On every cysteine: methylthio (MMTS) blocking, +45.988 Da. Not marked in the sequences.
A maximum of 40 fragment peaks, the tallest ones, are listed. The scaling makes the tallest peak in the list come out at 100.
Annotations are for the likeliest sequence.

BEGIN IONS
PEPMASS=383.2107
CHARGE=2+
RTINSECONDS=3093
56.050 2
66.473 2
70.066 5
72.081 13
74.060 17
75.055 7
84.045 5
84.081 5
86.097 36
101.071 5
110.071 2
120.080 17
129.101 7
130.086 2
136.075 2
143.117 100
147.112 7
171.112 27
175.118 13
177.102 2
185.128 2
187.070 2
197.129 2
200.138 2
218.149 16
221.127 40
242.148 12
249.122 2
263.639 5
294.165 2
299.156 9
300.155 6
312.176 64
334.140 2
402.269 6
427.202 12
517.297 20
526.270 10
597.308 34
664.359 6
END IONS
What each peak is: 221.127 -> a2; 86.097 -> imm. L/I; 517.297 -> y5; 74.060 -> a1; 120.080 -> imm. F; 218.149 -> y2; 129.101 -> y1-H2O; 147.112 -> y1; 300.155 -> int(DAI); 402.269 -> y4; 664.359 -> y6; 84.081 -> imm. K-NH3; 130.086 -> y1-NH3; 200.138 -> y2-H2O; 334.140 -> int(FDA); 249.122 -> b2
Sequence: TFDAIAK
Estimated confidence: 0.85
Other possibilities: TFADLAK [0.15]
Another sequence also explains some of the peaks.
Mods: none; Formula: C35H56N8O11; Calculated mass: 764.4069 Da; Error: -0.0 ppm; Matched intensity: 36%; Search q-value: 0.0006; Protein: Glycerol-1-phosphate phosphohydrolase 2 (GPP2, P40106); Position in protein: 58-64; Taxon: Saccharomyces cerevisiae; Measured neutral mass: 764.407 Da; Residues the ladder does not order: A4-I5

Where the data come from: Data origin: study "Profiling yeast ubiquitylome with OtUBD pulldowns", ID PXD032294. Species of origin: Saccharomyces cerevisiae. Sample conditions: material: whole cell lysate, affinity pulldown eluate; medium: YPD; time: mid-exponential phase. Proteolytic enzyme: trypsin. Measured on Q Exactive.